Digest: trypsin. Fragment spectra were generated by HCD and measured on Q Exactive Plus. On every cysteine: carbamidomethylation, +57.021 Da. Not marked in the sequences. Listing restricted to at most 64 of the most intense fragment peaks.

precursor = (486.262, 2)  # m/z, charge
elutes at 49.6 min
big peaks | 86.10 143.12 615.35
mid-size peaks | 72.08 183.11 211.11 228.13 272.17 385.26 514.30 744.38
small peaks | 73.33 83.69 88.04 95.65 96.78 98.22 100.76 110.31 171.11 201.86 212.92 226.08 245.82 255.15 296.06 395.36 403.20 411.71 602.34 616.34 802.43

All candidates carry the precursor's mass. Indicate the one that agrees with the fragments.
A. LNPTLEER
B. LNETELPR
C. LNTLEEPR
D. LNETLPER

LNETELPR, candidate B. Matched b and y ions: 2 for A, 6 for B, 3 for C and 4 for D.

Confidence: almost certain
Annotated peaks: imm. L/I = 86.10; b_2-17 = 211.11; b_2 = 228.13; y_2-17 = 255.15; y_2 = 272.17; y_3 = 385.26; y_4 = 514.30; y_5 = 615.35; y_6 = 744.38